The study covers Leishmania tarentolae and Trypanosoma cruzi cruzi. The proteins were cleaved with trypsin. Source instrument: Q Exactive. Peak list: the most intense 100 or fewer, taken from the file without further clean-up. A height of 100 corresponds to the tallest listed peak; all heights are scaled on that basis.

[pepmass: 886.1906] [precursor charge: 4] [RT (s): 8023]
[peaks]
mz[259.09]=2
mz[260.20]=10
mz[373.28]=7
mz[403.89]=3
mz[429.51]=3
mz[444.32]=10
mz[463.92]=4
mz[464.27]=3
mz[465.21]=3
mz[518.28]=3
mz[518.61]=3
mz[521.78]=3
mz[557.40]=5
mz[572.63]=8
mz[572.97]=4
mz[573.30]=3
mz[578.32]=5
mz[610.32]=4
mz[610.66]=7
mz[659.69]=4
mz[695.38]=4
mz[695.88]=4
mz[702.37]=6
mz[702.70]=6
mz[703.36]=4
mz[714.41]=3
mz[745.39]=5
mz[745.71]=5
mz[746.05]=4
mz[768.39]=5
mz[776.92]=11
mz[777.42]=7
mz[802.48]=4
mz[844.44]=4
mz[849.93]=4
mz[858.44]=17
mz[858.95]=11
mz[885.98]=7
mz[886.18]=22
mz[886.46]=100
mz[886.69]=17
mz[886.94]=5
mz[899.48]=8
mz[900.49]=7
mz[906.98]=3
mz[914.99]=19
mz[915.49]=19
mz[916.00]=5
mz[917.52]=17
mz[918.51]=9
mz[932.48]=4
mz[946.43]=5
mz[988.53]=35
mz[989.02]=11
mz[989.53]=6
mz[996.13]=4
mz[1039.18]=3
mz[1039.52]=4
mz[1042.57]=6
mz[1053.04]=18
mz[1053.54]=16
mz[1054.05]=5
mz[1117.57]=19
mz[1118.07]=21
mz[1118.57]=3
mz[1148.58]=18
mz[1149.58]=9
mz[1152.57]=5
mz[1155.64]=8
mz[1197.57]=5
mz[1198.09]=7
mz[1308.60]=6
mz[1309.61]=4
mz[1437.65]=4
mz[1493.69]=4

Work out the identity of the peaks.
260.20 y2+ | 373.28 y3+ | 444.32 y4+ | 557.40 y5+ | 802.48 y7+ | 917.52 y8+ | 988.53 y9+ | 1148.58 y10+ | 1308.60 y11+ | 1437.65 y12+ | 714.41 b6+ | 464.27 b8++ | 1042.57 b9+ | 521.78 b9++ | 1155.64 b10+ | 578.32 b10++ | 695.38 b12++ | 463.92 b12+++ | 776.92 b13++ | 518.28 b13+++ | 858.44 b14++ | 572.63 b14+++ | 914.99 b15++ | 610.32 b15+++ | 1053.04 b17++ | 702.37 b17+++ | 1117.57 b18++ | 745.39 b18+++ | 1197.57 b19++ | 768.39 b13-NH3++ | 849.93 b14-NH3++ | 886.18 parent++++ | 259.09 int EE | 518.61 b13+++ iso1 | 572.97 b14+++ iso1 | 573.30 b14+++ iso2 | 695.88 b12++ iso1 | 702.70 b17+++ iso1 | 745.71 b18+++ iso1 | 746.05 b18+++ iso2 | 777.42 b13++ iso1 | 858.95 b14++ iso1 | 915.49 b15++ iso1 | 916.00 b15++ iso2 | 989.53 y9+ iso1 | 1053.54 b17++ iso1 | 1054.05 b17++ iso2 | 1118.07 b18++ iso1 | 1118.57 b18++ iso2 | 1149.58 y10+ iso1 | 1309.61 y11+ iso1

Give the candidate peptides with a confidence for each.
RLTQSKNVDIPHYYLFEEC(+57.02)C(+57.02)ADNMLALIK (99%)

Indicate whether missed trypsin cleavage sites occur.
Yes, 2: after R1 and K6.

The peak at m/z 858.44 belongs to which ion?
The ion b14++ accounts for m/z 858.44: the first 14 residues (RLTQSKNVDIPHYY), charge 2+.